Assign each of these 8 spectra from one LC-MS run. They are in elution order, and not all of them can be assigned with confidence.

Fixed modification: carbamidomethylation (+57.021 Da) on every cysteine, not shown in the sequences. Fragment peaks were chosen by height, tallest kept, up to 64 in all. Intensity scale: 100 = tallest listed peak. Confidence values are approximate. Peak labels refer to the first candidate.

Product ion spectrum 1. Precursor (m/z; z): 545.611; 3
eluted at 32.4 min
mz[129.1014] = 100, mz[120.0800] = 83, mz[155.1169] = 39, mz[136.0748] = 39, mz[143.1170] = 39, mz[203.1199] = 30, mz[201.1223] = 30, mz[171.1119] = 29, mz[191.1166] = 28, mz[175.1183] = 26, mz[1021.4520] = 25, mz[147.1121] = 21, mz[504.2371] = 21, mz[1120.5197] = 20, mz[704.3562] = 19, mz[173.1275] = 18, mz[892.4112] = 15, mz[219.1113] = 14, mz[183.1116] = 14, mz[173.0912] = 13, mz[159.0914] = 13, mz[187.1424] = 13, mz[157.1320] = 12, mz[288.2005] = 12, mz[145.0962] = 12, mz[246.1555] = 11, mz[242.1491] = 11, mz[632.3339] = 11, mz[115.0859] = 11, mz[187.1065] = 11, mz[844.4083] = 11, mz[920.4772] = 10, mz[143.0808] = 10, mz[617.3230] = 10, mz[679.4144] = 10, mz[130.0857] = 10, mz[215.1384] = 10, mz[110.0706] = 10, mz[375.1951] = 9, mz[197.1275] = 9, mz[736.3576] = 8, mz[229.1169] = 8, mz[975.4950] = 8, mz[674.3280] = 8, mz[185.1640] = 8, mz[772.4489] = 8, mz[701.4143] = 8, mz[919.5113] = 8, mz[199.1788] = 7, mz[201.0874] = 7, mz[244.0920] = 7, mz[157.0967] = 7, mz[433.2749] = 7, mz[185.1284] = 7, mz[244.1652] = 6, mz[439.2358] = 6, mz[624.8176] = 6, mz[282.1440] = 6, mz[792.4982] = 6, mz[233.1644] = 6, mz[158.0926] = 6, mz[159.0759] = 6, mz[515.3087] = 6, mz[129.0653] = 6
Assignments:
| m/z | ion |
|---|---|
| 175.1183 | y1 +R |
| 246.1555 | y2 +A |
| 375.1951 | y3 +E |
| 504.2371 | y4 +E |
| 617.3230 | y5 +L |
| 704.3562 | y6 +S |
| 892.4112 | y8 +GM |
| 1021.4520 | y9 +E |
| 1120.5197 | y10 +V |
| 624.8176 | y11²⁺ +K |
| 515.3087 | b5 |
| 158.0926 | y1-NH3 |
| 203.1199 | a2 |
Proposed sequence: VMGVKVEGMSLEEAR - 0.99
Modified residues: none | Chemical formula: C68H119N19O23S2 | Monoisotopic mass: 1633.8168 Da | Matched intensity: 20% | Residues the ladder does not order: V1-V4, G8-M9

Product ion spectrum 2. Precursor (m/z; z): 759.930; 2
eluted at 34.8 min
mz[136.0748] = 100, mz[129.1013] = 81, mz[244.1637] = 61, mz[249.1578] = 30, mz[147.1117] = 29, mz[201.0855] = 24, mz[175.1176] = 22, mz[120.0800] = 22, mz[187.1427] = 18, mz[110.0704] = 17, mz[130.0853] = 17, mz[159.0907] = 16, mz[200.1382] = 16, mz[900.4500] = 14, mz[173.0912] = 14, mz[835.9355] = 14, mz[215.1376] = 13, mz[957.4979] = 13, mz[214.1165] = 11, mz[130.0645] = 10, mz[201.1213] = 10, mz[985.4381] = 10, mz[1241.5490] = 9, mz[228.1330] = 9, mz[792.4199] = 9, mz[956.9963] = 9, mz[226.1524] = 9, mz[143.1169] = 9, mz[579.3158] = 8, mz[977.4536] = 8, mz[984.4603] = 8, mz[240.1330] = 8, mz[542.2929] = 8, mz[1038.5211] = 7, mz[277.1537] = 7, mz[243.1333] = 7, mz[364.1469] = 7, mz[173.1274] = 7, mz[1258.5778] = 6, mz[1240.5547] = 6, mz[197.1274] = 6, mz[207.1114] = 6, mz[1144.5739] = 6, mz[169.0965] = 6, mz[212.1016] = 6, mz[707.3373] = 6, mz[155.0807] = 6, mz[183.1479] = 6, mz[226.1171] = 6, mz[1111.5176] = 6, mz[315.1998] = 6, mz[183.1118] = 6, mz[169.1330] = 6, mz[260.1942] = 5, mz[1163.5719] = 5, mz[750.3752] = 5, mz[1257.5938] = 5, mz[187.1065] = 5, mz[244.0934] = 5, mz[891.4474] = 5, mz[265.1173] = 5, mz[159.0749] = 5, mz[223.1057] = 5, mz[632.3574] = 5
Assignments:
| m/z | ion |
|---|---|
| 147.1117 | y1 +K |
| 244.1637 | y2 +P |
| 200.1382 | b2 +AK |
| 129.1013 | y1-H2O |
| 130.0853 | y1-NH3 |
| 183.1118 | b2-NH3 |
| 136.0748 | imm. Y |
Proposed sequence: AKYENGVLSISIPK - 0.60; alternatively something else - 0.40

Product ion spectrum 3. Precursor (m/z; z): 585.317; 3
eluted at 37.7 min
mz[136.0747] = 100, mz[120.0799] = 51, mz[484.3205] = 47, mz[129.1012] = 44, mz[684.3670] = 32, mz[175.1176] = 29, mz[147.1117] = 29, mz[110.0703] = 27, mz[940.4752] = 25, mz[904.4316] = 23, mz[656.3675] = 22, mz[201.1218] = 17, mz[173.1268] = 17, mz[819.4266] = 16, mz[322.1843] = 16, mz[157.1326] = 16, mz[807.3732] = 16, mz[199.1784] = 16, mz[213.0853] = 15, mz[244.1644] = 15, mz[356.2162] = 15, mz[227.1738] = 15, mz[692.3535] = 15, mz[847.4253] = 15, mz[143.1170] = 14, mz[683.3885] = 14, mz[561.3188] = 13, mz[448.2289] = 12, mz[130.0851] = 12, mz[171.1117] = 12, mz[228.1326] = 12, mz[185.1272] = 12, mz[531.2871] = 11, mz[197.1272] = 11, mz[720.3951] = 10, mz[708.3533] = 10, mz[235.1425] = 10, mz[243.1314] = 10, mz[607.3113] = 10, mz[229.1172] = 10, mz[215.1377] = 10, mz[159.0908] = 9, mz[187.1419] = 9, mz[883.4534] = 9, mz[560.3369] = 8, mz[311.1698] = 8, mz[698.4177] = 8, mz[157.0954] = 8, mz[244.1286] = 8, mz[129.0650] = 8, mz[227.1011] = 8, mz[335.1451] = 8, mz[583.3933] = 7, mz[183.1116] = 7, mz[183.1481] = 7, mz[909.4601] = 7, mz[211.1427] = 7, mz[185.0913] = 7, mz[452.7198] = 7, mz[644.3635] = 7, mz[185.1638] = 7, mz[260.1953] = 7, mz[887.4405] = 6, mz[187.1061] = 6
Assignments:
| m/z | ion |
|---|---|
| 175.1176 | y1 +R |
| 484.3205 | y4 +PLV |
| 583.3933 | y5 +V |
| 698.4177 | y6 +D |
| 185.1272 | b2 +LA |
| 322.1843 | b3 +H |
| 683.3885 | b6 +IFT |
| 909.4601 | b8 +PE |
| 708.3533 | y12-NH3²⁺ |
| 157.1326 | a2 |
| 110.0703 | imm. H |
| 120.0799 | imm. F |
Proposed sequence: LAHIFTPEM(+15.99)DVPLVR - 0.99
Modified residues: oxidation on M9 | Chemical formula: C80H128N20O22S | Monoisotopic mass: 1752.9233 Da | Matched intensity: 24% | Residues the ladder does not order: L1-A2, I4-T6, P7-E8, P12-V14
Probably co-isolated: LREEGVYPDMLLCR [z=3] - y2 335.1451, y3 448.2289, b6 684.3670, y5 692.3535, b7 847.4253, y7 904.4316

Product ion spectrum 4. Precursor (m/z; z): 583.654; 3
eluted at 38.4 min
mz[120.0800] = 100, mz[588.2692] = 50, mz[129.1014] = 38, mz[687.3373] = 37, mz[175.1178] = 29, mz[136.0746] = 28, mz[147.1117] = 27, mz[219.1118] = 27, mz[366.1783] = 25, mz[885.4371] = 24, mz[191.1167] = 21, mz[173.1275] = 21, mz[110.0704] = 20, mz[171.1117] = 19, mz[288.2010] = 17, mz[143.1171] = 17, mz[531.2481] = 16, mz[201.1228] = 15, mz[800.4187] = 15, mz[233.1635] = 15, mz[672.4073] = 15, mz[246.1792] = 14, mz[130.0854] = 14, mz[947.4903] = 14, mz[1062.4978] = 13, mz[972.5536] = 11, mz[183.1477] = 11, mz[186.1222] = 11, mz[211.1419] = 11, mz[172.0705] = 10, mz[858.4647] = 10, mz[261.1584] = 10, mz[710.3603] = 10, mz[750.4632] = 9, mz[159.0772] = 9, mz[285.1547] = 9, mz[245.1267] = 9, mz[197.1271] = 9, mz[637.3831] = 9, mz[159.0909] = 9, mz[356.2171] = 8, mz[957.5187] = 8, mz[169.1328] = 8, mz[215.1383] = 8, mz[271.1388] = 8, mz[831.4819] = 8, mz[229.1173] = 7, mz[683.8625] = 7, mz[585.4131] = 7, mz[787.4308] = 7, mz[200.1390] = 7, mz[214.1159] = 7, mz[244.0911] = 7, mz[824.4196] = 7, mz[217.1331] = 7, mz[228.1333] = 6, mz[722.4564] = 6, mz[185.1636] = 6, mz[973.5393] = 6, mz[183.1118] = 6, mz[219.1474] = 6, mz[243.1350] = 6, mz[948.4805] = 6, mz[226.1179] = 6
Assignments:
| m/z | ion |
|---|---|
| 147.1117 | y1 +K |
| 246.1792 | y2 +V |
| 173.1275 | y3²⁺ +V |
| 672.4073 | y6 +PMV |
| 787.4308 | y7 +D |
| 972.5536 | y9 +GK |
| 171.1117 | b2 +LG |
| 285.1547 | b3 +N |
| 129.1014 | y1-H2O |
| 130.0854 | y1-NH3 |
| 143.1171 | a2 |
| 271.1388 | internal GNV |
| 120.0800 | imm. F |
Proposed sequence: LGNVFM(+15.99)VGKDPMVVVK - 0.99
Modified residues: oxidation on M6 | Chemical formula: C79H133N19O21S2 | Monoisotopic mass: 1747.9365 Da | Matched intensity: 32% | Residues the ladder does not order: L1-G2, V4-V7, G8-K9, P11-V13

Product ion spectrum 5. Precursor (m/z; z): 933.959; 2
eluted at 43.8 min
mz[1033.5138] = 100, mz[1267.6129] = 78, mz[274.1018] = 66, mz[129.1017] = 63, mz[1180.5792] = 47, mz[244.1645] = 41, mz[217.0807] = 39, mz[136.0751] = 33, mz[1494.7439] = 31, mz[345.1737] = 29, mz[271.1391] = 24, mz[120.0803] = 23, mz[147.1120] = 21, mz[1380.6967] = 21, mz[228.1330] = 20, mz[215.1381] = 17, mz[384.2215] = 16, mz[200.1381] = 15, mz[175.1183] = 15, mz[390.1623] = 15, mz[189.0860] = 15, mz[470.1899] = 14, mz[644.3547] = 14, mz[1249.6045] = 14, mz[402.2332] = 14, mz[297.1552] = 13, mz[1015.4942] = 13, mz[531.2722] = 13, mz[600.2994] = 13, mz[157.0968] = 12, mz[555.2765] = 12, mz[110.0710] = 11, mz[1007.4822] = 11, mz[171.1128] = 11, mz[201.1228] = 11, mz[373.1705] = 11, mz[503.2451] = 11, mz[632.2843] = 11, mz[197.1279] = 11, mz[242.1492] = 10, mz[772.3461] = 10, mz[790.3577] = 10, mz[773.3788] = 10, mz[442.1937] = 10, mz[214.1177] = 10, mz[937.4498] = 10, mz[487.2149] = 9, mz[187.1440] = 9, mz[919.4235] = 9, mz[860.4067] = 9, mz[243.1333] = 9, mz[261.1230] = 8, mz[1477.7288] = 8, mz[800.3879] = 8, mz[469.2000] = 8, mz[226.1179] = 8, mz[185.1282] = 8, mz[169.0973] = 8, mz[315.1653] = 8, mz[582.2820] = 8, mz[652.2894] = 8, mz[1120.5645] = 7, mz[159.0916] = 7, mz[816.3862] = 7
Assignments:
| m/z | ion |
|---|---|
| 147.1120 | y1 +K |
| 244.1645 | y2 +P |
| 402.2332 | y4 +GT |
| 531.2722 | y5 +E |
| 644.3547 | y6 +L |
| 1033.5138 | y9 +PYE |
| 1180.5792 | y10 +F |
| 1267.6129 | y11 +S |
| 1380.6967 | y12 +L |
| 1494.7439 | y13 +N |
| 217.0807 | b2 +SE |
| 274.1018 | b3 +G |
| 373.1705 | b4 +V |
| 487.2149 | b5 +N |
| 600.2994 | b6 +L |
| 129.1017 | y1-H2O |
| 384.2215 | y4-H2O |
| 1015.4942 | y9-H2O |
| 1249.6045 | y11-H2O |
| 1477.7288 | y13-NH3 |
| 469.2000 | b5-H2O |
| 470.1899 | b5-NH3 |
| 582.2820 | b6-H2O |
| 816.3862 | b8-H2O |
| 189.0860 | a2 |
| 345.1737 | a4 |
| 157.0968 | internal GV |
| 200.1381 | internal NL-CO |
| 201.1228 | internal LS |
| 214.1177 | internal VN |
| 215.1381 | internal EL-CO |
| 228.1330 | internal NL |
| 243.1333 | internal EL |
| 261.1230 | internal PY |
| 271.1391 | internal GVN |
| 297.1552 | internal NLS-H2O |
| 315.1653 | internal NLS |
| 390.1623 | internal PYE |
| 503.2451 | internal PYEL |
| 632.2843 | internal PYELE |
| 120.0803 | imm. F |
| 136.0751 | imm. Y |
Proposed sequence: SEGVNLSFPYELEGTPK - 0.99
Modified residues: none | Chemical formula: C84H127N19O29 | Monoisotopic mass: 1865.9047 Da | Matched intensity: 82% | Residues the ladder does not order: S1-E2, P9-E11, G14-T15

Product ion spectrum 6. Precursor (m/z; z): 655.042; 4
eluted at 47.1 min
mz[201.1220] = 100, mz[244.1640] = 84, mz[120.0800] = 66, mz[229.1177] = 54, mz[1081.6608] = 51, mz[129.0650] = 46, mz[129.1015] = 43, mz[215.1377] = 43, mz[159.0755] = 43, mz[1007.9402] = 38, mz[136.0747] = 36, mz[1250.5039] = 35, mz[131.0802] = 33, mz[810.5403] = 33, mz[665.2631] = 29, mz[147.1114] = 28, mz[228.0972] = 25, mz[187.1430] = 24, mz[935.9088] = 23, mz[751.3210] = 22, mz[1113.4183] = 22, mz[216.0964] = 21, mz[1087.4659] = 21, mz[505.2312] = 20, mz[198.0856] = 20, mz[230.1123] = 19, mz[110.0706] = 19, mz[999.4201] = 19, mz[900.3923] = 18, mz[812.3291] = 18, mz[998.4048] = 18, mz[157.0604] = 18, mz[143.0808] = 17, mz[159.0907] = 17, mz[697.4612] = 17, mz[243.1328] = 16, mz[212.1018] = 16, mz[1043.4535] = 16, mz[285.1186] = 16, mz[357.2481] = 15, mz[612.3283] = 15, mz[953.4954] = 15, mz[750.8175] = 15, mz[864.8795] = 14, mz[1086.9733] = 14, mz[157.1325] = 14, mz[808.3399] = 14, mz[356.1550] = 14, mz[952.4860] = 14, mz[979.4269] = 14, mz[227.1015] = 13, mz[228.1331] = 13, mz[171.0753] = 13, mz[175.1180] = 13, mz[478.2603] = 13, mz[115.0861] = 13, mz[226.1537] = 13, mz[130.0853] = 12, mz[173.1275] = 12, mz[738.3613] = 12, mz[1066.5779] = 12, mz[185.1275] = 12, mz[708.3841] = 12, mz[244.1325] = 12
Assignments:
| m/z | ion |
|---|---|
| 175.1180 | y1 +R |
| 505.2312 | y5 |
| 665.2631 | y6 +C |
| 812.3291 | y7 +F |
| 998.4048 | y8 +W |
| 1113.4183 | y9 +D |
| 1250.5039 | y10 +H |
| 750.8175 | y12²⁺ +HI |
| 808.3399 | y13²⁺ +D |
| 864.8795 | y14²⁺ +I |
| 900.3923 | y15²⁺ +A |
| 935.9088 | y16²⁺ +A |
| 979.4269 | y17²⁺ +S |
| 1007.9402 | y18²⁺ +G |
| 1043.4535 | y19²⁺ +A |
| 1086.9733 | y20²⁺ +S |
| 129.0650 | b2 +GA |
| 216.0964 | b3 +S |
| 999.4201 | y18-NH3²⁺ |
| 198.0856 | b3-H2O |
| 285.1186 | b4-H2O |
| 356.1550 | b5-H2O |
| 212.1018 | internal SAA-H2O |
| 230.1123 | internal SAA |
| 110.0706 | imm. H |
| 120.0800 | imm. F |
| 159.0907 | imm. W |
| 751.3210 | y12²⁺ 13C |
| 1087.4659 | y20²⁺ 13C |
Proposed sequence: GASSAASAGSAAIDHIHDWFCGSEGR - 0.99
Modified residues: only the fixed ones | Chemical formula: C109H161N35O39S | Monoisotopic mass: 2616.1412 Da | Matched intensity: 41% | Residues the ladder does not order: G1-A2, S4-A6, H15-I16, G22-G25

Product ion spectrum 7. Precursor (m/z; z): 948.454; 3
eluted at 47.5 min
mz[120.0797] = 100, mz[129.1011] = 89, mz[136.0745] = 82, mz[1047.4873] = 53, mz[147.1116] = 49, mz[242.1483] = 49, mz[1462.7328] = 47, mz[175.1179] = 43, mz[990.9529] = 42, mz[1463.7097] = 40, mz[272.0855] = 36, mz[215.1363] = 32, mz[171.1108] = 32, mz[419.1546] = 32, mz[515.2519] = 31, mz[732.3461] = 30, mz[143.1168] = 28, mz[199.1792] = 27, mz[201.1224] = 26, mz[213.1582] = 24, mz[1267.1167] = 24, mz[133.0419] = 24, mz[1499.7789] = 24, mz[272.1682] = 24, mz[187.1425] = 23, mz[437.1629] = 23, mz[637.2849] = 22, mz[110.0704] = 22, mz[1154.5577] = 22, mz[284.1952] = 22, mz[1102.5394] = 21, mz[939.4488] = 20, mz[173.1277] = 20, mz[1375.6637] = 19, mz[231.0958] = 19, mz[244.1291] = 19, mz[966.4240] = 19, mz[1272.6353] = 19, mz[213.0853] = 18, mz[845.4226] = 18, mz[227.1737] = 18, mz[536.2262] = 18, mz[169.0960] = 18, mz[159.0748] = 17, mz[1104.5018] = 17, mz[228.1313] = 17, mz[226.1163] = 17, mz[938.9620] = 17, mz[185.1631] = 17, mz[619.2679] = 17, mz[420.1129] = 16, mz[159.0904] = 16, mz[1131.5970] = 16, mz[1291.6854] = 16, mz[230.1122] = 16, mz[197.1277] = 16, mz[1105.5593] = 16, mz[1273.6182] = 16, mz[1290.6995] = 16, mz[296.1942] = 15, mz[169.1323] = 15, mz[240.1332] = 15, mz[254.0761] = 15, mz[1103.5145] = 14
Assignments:
| m/z | ion |
|---|---|
| 147.1116 | y1 +K |
| 1131.5970 | y10 |
| 1375.6637 | y12 +DE |
| 1462.7328 | y13 +S |
| 990.9529 | y18²⁺ |
| 1047.4873 | y19²⁺ +I |
| 1154.5577 | y21²⁺ +TI |
| 437.1629 | b4 |
| 536.2262 | b5 +V |
| 637.2849 | b6 +T |
| 129.1011 | y1-H2O |
| 272.0855 | b3-H2O |
| 419.1546 | b4-H2O |
| 619.2679 | b6-H2O |
| 732.3461 | b7-H2O |
| 845.4226 | b8-H2O |
| 420.1129 | internal SGCD |
| 120.0797 | imm. F |
| 133.0419 | imm. C(cam) |
Proposed sequence: DSSFVTIISGCDVSDEDAEKVTEIVK - 0.90
Modified residues: only the fixed ones | Chemical formula: C120H195N29O48S | Monoisotopic mass: 2842.3430 Da | Matched intensity: 39% | Residues the ladder does not order: D1-F4, S9-V13, D15-E16, D17-V25

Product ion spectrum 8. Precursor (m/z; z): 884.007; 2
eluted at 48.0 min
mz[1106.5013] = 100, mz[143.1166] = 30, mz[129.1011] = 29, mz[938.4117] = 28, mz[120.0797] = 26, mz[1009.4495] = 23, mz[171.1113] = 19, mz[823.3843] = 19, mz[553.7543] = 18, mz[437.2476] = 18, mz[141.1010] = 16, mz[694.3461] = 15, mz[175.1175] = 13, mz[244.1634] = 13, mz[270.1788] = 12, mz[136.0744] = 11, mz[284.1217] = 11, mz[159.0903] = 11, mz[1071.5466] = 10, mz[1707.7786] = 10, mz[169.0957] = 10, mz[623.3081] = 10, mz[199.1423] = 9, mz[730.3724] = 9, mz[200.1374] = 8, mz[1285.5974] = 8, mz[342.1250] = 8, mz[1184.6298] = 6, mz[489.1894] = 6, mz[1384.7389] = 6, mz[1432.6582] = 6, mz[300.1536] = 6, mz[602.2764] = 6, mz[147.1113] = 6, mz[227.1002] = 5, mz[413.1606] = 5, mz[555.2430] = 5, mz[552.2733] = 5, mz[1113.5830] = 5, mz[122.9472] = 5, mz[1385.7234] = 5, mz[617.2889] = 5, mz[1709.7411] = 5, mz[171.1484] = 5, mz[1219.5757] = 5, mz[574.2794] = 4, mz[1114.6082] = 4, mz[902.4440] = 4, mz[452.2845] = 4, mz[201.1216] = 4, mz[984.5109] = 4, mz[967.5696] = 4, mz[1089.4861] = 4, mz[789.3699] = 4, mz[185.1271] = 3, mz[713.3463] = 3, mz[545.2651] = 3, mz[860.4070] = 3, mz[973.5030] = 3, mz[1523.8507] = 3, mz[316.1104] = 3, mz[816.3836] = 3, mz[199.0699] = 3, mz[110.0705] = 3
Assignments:
| m/z | ion |
|---|---|
| 147.1113 | y1 +K |
| 244.1634 | y2 +P |
| 984.5109 | y9 |
| 1071.5466 | y10 +S |
| 1184.6298 | y11 +L |
| 1384.7389 | y13 +SL |
| 199.1423 | b2 +VV |
| 270.1788 | b3 +A |
| 1523.8507 | b15 |
| 129.1011 | y1-H2O |
| 452.2845 | b5-H2O |
| 171.1484 | a2 |
| 110.0705 | imm. H |
| 120.0797 | imm. F |
Proposed sequence: VVALSLLSGAHNTLFPK - 0.99
Modified residues: none | Chemical formula: C82H135N21O22 | Monoisotopic mass: 1766.0091 Da | Matched intensity: 21% | Residues the ladder does not order: S5-L6, G9-F15

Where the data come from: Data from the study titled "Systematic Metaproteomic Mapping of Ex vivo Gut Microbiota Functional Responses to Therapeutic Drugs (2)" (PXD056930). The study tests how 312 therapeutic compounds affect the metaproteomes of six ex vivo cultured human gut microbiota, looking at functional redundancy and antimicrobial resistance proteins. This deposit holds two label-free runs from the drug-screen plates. Sample conditions: organism: human gut metagenome; material: feces (ex vivo cultured gut microbiota). The protease here was trypsin. Tandem mass spectra were obtained on Orbitrap Exploris 480 by means of HCD fragmentation.